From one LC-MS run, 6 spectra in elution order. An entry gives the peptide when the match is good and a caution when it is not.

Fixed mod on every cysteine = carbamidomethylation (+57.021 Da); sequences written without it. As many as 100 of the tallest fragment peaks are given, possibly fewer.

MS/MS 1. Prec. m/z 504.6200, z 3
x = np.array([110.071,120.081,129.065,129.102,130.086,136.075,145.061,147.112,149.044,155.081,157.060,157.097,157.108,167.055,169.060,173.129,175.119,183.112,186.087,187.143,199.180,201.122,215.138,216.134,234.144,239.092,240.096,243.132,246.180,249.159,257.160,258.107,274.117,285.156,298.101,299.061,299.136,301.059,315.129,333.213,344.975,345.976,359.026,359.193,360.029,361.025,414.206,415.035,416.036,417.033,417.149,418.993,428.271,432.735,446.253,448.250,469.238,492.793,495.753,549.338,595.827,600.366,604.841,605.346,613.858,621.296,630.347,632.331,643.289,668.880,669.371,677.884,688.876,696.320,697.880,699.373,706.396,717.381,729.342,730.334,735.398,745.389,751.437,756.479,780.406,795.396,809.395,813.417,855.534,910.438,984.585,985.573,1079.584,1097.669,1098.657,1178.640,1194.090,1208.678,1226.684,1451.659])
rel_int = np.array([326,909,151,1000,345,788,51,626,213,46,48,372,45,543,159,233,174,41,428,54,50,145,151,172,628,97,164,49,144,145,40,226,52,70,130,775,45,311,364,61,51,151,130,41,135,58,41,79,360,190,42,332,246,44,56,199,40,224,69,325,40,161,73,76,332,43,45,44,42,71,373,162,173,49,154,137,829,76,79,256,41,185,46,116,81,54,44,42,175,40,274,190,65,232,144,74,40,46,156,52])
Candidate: VGQEIEVRPGIVSK selected as M+1
ID confidence: 90%
Chemical formula: C66H115N19O21; Theoretical neutral mass: 1509.8515 Da; Order not fixed by the main ion series: P9-I11
Identified fragments:
129.10  a2
130.09  y1-NH3
147.11  y1
155.08  internal PG
157.10  b2
186.09  internal GQ
215.14  y4-NH3(2+)
216.13  y2-H2O
234.14  y2
240.10  internal QE-H2O
243.13  internal EI
257.16  a3
258.11  internal QE
285.16  b3
315.13  internal GQE
333.21  y3
428.27  y8(2+)
492.79  y9(2+)
549.34  y10(2+)
600.37  y6
605.35  y11-NH3(2+)
613.86  y11(2+)
630.35  b12-H2O(2+)
668.88  y12-H2O(2+)
669.37  y12-NH3(2+)
677.88  y12(2+)
697.88  y13-NH3(2+)
706.40  y13(2+)
756.48  y7
855.53  y8
984.59  y9
1097.67  y10
1178.64  b11
1208.68  y11-H2O

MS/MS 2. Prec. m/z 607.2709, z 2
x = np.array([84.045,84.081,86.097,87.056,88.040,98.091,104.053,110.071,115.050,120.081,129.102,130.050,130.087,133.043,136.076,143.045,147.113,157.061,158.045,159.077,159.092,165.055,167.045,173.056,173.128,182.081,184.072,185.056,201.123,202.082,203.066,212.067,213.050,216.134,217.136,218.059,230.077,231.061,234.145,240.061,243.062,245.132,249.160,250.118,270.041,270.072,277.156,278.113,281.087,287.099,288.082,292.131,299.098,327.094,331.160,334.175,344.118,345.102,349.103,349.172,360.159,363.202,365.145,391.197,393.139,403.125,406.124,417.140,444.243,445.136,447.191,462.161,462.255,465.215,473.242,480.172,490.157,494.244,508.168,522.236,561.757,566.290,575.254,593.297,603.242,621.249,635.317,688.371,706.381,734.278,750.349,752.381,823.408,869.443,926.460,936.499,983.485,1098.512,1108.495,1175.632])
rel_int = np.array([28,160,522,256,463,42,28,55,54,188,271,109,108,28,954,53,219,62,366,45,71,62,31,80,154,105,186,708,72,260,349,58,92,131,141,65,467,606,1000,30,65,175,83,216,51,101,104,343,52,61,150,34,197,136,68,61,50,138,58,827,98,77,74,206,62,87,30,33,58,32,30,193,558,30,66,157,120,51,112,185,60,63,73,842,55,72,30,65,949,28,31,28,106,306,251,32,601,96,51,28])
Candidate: N(deam)DGGYLMIDSK
ID confidence: 90%
Chemical formula: C51H80N12O20S; Theoretical neutral mass: 1212.5333 Da; Order not fixed by the main ion series: none
Identified fragments:
84.08  imm(K-NH3)
86.10  imm(L/I)
87.06  internal GG-CO
88.04  a1
104.05  imm(M)
115.05  internal GG
129.10  y1-H2O
130.09  y1-NH3
136.08  imm(Y)
147.11  y1
173.06  internal DG
203.07  a2
213.05  b2-H2O
216.13  y2-H2O
217.14  internal LM-CO
230.08  internal DGG
231.06  b2
234.15  y2
245.13  internal LM
249.16  internal YL-CO
270.07  b3-H2O
277.16  internal YL
278.11  internal GGY
288.08  b3
327.09  b4-H2O
331.16  y3-H2O
334.18  internal GYL
345.10  b4
349.17  y3
360.16  internal MID
391.20  internal GGYL
393.14  internal DGGY
444.24  y4-H2O
447.19  internal MIDS
462.26  y4
465.22  internal GYLM
473.24  internal LMID
480.17  a5
490.16  b5-H2O
508.17  b5
593.30  y5
603.24  b6-H2O
621.25  b6
688.37  y6-H2O
706.38  y6
734.28  b7-H2O
869.44  y7
926.46  y8
983.49  y9
1098.51  y10

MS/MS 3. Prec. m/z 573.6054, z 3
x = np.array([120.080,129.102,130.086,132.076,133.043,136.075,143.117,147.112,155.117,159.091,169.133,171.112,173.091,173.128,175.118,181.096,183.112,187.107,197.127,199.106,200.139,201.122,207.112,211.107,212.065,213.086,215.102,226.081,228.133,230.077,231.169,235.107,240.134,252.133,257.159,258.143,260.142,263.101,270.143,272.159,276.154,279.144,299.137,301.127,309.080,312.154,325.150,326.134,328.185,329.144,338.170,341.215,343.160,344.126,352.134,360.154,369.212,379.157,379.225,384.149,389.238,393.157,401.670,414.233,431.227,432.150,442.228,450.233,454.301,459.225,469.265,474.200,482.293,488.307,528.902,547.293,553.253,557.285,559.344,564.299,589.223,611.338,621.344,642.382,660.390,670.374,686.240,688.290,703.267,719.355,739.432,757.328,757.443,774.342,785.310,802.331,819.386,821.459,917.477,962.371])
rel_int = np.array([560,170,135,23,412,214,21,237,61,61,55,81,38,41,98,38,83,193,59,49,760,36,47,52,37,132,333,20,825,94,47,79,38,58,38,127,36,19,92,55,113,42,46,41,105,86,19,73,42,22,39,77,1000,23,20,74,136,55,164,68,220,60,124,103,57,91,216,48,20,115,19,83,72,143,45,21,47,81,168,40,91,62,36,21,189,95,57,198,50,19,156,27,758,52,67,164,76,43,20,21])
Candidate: VPDFNDNCPTAVLEK
ID confidence: 99%
Chemical formula: C74H115N19O26S; Theoretical neutral mass: 1717.7981 Da; Order not fixed by the main ion series: V1-P2, N5-D6
Identified fragments:
120.08  imm(F)
129.10  y1-H2O
130.09  y1-NH3
133.04  imm(C(cam))
147.11  y1
169.13  a2
197.13  b2
252.13  internal PTA-H2O
258.14  y2-H2O
270.14  internal PTA
272.16  internal TAV
276.15  y2
312.15  b3
360.15  internal PDF
369.21  internal PTAV
379.23  y7(2+)
389.24  y3
431.23  a4
450.23  y8-H2O(2+)
459.23  b4
474.20  internal PDFN
482.29  internal PTAVL
488.31  y4
559.34  y5
589.22  internal PDFND
611.34  internal PTAVLE
642.38  y6-H2O
660.39  y6
688.29  b6
703.27  internal PDFNDN
739.43  y7-H2O
757.44  y7
774.34  a7
785.31  b7-NH3
802.33  b7
917.48  y8
962.37  b8

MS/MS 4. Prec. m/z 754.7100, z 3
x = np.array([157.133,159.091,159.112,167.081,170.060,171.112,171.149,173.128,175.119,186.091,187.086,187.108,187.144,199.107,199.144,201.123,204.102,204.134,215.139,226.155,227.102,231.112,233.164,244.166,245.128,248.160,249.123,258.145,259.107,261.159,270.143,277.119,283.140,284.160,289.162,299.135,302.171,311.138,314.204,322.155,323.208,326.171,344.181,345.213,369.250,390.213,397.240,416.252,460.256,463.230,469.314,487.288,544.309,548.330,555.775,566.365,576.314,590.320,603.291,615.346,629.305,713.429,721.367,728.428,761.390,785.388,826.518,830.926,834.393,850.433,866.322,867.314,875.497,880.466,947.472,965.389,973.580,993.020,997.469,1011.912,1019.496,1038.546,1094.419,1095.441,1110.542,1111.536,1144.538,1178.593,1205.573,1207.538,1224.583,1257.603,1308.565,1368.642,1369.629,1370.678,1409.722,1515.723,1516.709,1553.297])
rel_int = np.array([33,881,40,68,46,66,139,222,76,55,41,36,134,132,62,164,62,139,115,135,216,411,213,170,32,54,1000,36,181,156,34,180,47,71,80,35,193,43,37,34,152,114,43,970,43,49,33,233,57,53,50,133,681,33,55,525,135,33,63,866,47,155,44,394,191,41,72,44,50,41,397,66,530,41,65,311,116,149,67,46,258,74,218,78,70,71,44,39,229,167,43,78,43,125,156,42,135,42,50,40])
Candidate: EFPEVHLGQWYFIAGAAPTK selected as M+1
ID confidence: 85%
Alternatives: none of these - 15%
Chemical formula: C109H153N25O28; Theoretical neutral mass: 2260.1317 Da; Order not fixed by the main ion series: E1-F2, P3-L7, G8-Y11, T19-K20
Identified fragments:
159.09  imm(W)
171.11  internal LG
199.11  internal PT
227.10  internal PE
233.16  internal FI-CO
245.13  internal FP
248.16  y2
249.12  a2
259.11  b2-H2O
261.16  internal FI
270.14  internal APT
277.12  b2
311.14  internal YF
326.17  internal PEV
345.21  y3
416.25  y4
463.23  internal PEVH
487.29  y5
544.31  y6
576.31  internal PEVHL
603.29  b10-H2O(2+)
615.35  y7
728.43  y8
875.50  y9
993.02  y18(2+)
1019.50  b9-H2O
1205.57  b10-H2O
1368.64  b11-H2O
1369.63  b11-NH3
1409.72  y13
1515.72  b12-H2O

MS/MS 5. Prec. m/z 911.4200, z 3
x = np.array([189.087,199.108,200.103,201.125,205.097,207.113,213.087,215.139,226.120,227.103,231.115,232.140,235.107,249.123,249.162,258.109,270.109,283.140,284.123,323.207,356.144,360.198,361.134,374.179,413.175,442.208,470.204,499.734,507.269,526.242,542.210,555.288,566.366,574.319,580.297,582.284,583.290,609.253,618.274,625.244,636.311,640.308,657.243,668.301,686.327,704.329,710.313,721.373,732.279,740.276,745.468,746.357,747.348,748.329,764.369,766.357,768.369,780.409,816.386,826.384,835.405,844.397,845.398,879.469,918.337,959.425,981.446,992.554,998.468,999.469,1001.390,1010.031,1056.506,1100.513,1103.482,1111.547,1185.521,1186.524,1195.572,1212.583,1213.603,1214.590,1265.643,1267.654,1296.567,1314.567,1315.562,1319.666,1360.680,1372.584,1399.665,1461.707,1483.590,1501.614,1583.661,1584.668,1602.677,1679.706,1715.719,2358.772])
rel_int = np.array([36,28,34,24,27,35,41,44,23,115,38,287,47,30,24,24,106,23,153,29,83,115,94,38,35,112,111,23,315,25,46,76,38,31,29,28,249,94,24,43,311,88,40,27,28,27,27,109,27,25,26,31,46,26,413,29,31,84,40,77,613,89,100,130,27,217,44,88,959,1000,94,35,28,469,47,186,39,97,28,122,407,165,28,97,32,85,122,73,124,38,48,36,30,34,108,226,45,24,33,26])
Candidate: GLEWMGGFDPEDGETIYAQKFQGR selected as M+1
ID confidence: 60%
Alternatives: none of these - 40%
Identified fragments:
232.14  y2
360.20  y3
507.27  y4
1186.52  b21(2+)

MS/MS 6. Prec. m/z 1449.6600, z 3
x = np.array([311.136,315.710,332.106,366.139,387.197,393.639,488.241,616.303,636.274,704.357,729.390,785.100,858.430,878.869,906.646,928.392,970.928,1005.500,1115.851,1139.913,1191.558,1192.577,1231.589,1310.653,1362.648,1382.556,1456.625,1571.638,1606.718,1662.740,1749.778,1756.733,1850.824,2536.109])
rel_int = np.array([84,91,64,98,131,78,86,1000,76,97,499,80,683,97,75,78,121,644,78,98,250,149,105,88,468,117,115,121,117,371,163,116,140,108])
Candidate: FQVTDLDEEYTDNWLAVYFFTSGNEGNWFEIQTDPR
ID confidence: 90%
Chemical formula: C199H272N46O65; Theoretical neutral mass: 4345.9393 Da; Order not fixed by the main ion series: F1-L6, D7-D12, N13-W14, L15-F20, G23-E25, G26-N27, D34-R36
Identified fragments:
311.14  internal YF
387.20  y3
488.24  y4
616.30  y5
704.36  b6
729.39  y6
858.43  y7
1005.50  y8
1191.56  y9
1362.65  y11
1456.63  b12
1662.74  y14
1749.78  y15
1756.73  b14
1850.82  y16

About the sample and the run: Organism of origin: Homo sapiens. Sample details: material: serum antibodies; extract: desmoglein affinity-purified (bound) fraction; method: LC-MS/MS, Q Exactive Plus. Proteolysis: trypsin. Note that fragmentation was by HCD.